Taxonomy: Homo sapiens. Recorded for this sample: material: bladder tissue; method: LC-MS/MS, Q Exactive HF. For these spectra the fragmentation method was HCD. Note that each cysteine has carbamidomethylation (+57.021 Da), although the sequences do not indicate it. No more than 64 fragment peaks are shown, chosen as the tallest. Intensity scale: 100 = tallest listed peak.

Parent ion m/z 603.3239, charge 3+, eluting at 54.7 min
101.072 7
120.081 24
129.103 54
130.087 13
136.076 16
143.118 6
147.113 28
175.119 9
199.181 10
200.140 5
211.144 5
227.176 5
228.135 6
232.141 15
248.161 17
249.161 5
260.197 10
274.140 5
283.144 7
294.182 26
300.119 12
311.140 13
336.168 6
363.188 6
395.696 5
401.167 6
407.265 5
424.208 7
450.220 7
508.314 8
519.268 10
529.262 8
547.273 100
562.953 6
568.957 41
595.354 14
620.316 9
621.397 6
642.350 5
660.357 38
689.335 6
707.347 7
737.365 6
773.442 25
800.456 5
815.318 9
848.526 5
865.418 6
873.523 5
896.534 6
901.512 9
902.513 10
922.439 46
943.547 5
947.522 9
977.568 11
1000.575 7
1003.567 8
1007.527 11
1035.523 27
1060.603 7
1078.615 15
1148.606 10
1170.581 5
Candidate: RTFNTSTGGLLLPSDTK
P(correct): 99%
Modifications: none | Monoisotopic mass: 1806.9476 Da | Intensity explained: 63% | Cleavages seen: 13 of 16 | Protein: X-ray repair cross-complementing protein 6 (XRCC6, P12956) | Species: Homo sapiens | Residues the ladder does not order: R1-N4
Assignments: [(120.08, "immonium F"), (129.10, "y1-H2O"), (130.09, "y1-NH3"), (147.11, "y1"), (199.18, "int(LL-CO)"), (211.14, "int(LP)"), (227.18, "int(LL)"), (228.14, "int(GGL)"), (248.16, "y2"), (274.14, "y5++"), (300.12, "int(PSD)"), (363.19, "y3"), (395.70, "b7-H2O++"), (401.17, "int(PSDT)"), (424.21, "b8-H2O++"), (450.22, "y4"), (519.27, "b4"), (529.26, "y5-H2O"), (547.27, "y5"), (620.32, "b5"), (642.35, "y6-H2O"), (660.36, "y6"), (689.34, "b6-H2O"), (707.35, "b6"), (773.44, "y7"), (865.42, "b8"), (922.44, "b9"), (943.55, "y9"), (1000.58, "y10"), (1007.53, "a10"), (1035.52, "b10"), (1148.61, "b11")]